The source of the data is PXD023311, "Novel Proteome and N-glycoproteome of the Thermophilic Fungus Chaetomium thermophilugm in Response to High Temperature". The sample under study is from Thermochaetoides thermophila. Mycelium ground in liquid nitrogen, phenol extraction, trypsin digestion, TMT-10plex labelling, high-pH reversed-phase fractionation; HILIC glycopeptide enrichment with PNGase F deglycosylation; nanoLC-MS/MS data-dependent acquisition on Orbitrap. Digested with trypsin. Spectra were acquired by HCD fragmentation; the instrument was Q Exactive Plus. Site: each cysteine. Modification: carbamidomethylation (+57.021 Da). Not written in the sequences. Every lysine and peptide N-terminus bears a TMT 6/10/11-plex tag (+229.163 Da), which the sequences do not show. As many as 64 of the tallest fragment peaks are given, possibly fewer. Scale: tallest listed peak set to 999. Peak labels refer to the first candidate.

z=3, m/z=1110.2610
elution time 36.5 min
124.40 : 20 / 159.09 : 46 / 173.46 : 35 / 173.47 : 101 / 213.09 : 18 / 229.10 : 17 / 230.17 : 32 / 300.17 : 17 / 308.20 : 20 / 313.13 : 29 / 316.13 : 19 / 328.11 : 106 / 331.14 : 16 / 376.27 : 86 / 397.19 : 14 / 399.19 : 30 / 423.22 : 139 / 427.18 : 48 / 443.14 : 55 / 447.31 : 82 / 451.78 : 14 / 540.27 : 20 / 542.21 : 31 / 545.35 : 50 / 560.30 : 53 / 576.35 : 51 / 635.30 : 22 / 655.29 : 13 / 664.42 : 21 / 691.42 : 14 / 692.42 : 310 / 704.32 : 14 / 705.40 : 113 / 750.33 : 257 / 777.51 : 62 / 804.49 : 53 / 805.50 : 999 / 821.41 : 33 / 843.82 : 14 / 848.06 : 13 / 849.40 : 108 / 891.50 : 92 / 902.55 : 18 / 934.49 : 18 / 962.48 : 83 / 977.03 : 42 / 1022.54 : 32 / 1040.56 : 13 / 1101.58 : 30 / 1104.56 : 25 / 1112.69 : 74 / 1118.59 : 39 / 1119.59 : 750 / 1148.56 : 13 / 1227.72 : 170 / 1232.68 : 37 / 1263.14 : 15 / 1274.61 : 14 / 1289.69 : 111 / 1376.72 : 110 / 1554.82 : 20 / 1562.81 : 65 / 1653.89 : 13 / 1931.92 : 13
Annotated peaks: 805.50 b(5); 1119.59 y(8); 692.42 b(4); 1227.72 b(9); 423.22 PPID internal; 705.40 y(4); 1289.69 y(10); 1376.72 y(11); 328.11 DPD internal; 891.50 y(6); 376.27 y(1); 447.31 y(2); 1112.69 b(8); 1562.81 y(12); 777.51 a(5); 443.14 DPDD internal; 560.30 y(8)²⁺; 576.35 y(3); 545.35 b(3); 427.18 PDDV internal; 159.09 immonium W; 1232.68 y(9); 230.17 tag ion; 1022.54 y(7); 1101.58 y(8)-H2O; 313.13 WSG-H2O internal; 635.30 PPIDPD internal; 664.42 a(4); 540.27 PDDVI internal; 1554.82 b(12); 308.20 IPP internal; 316.13 PMS internal; 213.09 DP internal; 902.55 b(6); 300.17 IW internal; 229.10 PM internal; 331.14 WSG internal; 1653.89 b(13)
Call: TTLFIPPIDPDDVIWSGLPMSVEEAK
How sure: 99%
Alternatives: none in contention
Cleavages seen: 19 of 25 | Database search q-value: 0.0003 | Protein's organism: Chaetomium thermophilum | Observed mass: 3327.761 Da | Order not shown by the fragments: T1-L3, P7-I8, P10-D12, S21-V22